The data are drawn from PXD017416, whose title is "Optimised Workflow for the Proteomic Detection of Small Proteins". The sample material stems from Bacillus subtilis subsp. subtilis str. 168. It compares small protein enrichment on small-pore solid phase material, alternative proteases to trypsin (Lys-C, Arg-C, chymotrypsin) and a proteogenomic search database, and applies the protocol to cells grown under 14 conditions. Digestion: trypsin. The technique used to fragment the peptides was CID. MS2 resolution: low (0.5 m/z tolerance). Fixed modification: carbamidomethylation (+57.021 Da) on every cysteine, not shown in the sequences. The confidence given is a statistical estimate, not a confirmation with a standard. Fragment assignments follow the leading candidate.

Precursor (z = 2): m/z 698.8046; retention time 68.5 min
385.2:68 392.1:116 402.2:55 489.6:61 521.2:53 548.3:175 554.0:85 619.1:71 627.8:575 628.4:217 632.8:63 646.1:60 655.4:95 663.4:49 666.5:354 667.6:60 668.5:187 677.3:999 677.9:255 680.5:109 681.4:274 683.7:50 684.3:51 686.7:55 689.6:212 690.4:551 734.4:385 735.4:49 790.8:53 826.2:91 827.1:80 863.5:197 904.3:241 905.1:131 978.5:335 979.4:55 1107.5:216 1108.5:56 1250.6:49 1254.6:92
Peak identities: y5 (677.3), y10^2+ (627.8), y6 (734.4), y8 (978.5), y9 (1107.5), y7 (863.5), y4 (548.3), y10 (1254.6), y3 (385.2), y9 iso1 (1108.5), y8 iso1 (979.4), b3-17 (402.2), b5 (663.4), y6 iso1 (735.4), b10 (1250.6)
Proposed peptide: [Carbamyl]-VFEDEGEYTHK
Assignment confidence: good, 85%
Chemical formula: C61H85N15O23 | Calculated mass: 1395.5943 Da | Bonds covered: 9 of 10 | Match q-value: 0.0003 | Species: Bacillus subtilis | Order not fixed by the main ion series: T9-H10